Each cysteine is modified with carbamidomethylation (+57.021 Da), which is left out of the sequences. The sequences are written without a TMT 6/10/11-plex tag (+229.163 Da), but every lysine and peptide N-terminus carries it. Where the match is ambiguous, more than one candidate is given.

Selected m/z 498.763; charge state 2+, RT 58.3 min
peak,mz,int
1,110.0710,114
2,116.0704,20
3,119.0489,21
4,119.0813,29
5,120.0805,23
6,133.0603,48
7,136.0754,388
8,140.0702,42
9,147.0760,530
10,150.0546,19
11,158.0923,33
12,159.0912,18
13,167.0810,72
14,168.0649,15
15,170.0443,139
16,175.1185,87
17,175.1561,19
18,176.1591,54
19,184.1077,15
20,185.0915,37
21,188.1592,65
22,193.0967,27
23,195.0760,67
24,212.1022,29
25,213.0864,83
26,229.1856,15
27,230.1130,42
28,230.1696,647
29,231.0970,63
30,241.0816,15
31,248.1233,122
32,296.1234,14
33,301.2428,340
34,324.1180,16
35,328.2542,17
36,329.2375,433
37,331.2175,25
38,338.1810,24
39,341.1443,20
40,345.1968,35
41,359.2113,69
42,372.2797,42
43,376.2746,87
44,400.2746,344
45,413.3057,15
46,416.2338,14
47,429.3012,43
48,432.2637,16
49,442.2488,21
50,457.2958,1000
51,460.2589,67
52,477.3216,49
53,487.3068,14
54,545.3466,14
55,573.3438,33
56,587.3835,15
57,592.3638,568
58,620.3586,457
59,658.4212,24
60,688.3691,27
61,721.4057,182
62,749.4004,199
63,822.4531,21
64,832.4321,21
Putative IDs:
1. VAGYETQ (confident, 99%)
Formula: C41[13C]4H70N9[15N]O15
Monoisotopic mass: 995.5127 Da
Share of listed intensity explained: 76%
Cleavages seen: 6 of 6
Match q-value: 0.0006
Species: Homo sapiens
Residues the ladder does not order: none
Annotation: 136.0754: imm. Y; 147.0760: y(1); 230.1130: y(2)-H2O; 230.1696: cleaved tag; 231.0970: y(2)-NH3; 248.1233: y(2); 301.2428: a(1); 329.2375: b(1); 372.2797: a(2); 400.2746: b(2); 429.3012: a(3); 457.2958: b(3); 592.3638: a(4); 620.3586: b(4); 721.4057: a(5); 749.4004: b(5); 832.4321: b(6)-H2O

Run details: Sampled organism(s): Homo sapiens. Experimental condition: strain: KKU-100; material: biliary tract cancer cells; extract: whole proteome. Proteins were cut into peptides with trypsin. Data were collected on Q Exactive.